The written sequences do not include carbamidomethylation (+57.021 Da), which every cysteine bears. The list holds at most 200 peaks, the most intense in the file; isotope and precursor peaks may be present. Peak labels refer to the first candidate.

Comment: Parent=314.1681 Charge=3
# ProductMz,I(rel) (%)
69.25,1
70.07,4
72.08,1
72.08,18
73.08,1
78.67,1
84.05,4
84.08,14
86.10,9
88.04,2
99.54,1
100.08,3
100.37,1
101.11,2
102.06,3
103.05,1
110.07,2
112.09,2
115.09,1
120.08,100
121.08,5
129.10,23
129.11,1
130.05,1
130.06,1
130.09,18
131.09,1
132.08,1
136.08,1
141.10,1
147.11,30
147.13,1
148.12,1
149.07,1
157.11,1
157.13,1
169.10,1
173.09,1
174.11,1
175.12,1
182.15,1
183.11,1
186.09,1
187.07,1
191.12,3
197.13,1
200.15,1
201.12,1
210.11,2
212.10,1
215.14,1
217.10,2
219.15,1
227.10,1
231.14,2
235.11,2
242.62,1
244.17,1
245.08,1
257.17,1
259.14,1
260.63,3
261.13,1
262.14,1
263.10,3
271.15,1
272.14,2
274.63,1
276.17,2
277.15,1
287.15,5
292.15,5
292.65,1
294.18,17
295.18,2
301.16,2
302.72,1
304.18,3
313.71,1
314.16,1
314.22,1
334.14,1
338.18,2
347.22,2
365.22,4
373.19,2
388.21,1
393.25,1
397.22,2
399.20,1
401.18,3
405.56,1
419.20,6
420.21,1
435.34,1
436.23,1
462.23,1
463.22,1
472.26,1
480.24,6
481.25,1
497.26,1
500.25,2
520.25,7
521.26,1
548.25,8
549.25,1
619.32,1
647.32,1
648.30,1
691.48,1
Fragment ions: y1 at 147.11; y2 at 294.18; y3 at 393.25; y3^2 at 197.13; y6^2 at 397.22; b2 at 304.18; b3 at 419.20; b3^2 at 210.11; b4 at 548.25; b4^2 at 274.63; b5 at 647.32; y1-H2O at 129.10; y1-NH3 at 130.09; y2-H2O at 276.17; y2-NH3 at 277.15; y6-H2O^2 at 388.21; b2-NH3 at 287.15; a4 at 520.25; a5 at 619.32; int DE at 245.08; int RD at 272.14; int RDE at 401.18; int RDEV at 500.25; immonium V at 72.08; immonium E-H2O at 84.05; immonium K-NH3 at 84.08; immonium D at 88.04; immonium K at 101.11; immonium E at 102.06; immonium R-NH3 at 112.09; immonium F at 120.08; immonium V M+1 at 73.08; immonium F M+1 at 121.08; y1-NH3 M+1 at 131.09; y1 M+1 at 148.12; y2 M+1 at 295.18; b3 M+1 at 420.21; a4 M+1 at 521.26; b4 M+1 at 549.25
Peptide: FRDEVFK
Conf.: confident
Theoretical neutral mass: 939.4814 Da
Mass error: +1.1 ppm
Intensity explained: 74%
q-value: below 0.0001
Organism: Caenorhabditis elegans
Order not shown by the fragments: none

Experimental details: The study covers Caenorhabditis elegans and Homo sapiens. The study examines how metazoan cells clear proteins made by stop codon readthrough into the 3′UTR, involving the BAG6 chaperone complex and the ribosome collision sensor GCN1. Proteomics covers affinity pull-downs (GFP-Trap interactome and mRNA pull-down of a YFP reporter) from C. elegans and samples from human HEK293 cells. Protease: trypsin. Spectra were acquired by HCD fragmentation; the instrument was Q Exactive HF.